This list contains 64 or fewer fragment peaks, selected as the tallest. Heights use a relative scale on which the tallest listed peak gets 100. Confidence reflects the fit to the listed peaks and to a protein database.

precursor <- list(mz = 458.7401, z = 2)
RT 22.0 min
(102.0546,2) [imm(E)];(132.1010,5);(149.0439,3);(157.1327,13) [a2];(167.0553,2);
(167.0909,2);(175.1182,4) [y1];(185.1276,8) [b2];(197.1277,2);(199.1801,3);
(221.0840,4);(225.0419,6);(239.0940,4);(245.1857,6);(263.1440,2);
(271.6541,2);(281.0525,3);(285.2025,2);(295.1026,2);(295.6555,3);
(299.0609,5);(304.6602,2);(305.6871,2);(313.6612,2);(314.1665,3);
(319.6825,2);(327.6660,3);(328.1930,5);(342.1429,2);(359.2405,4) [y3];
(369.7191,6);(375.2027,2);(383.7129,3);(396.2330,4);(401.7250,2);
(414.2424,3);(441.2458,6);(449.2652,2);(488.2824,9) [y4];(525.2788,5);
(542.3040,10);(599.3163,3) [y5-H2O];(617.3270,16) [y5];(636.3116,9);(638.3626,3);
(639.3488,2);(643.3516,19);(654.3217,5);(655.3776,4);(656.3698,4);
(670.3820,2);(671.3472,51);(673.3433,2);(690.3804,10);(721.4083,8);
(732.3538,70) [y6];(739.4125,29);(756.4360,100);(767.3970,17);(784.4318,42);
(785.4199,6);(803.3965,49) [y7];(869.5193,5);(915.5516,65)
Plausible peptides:
* LADEEALR, probability 0.99
Elemental formula: C38H65N11O15
Matched intensity: 26%
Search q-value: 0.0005
Organism: Drosophila melanogaster
Order not fixed by the main ion series: A6-L7

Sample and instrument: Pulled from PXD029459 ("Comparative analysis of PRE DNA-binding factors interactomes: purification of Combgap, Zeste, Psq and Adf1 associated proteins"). Origin (species): Drosophila melanogaster. Affinity purification coupled to mass spectrometry was used to identify proteins associated with four Polycomb Response Element DNA-binding factors (Combgap, Psq, Zeste and Adf1) in Drosophila. Nuclear extracts from S2 cells were immunoprecipitated with polyclonal antibodies against each factor or with non-immune rabbit IgG as a control, each in triplicate. S2 nuclear extract immunoprecipitated with antibody-coupled protein A Sepharose, SDS elution, TCA precipitation, SDC reduction/alkylation, trypsin digestion, SDB-RPS StageTip cleanup; nanoLC C18 reverse phase, Orbitrap Fusion Lumos, DDA with HCD. Digested with trypsin. Spectrometer: Orbitrap Fusion Lumos.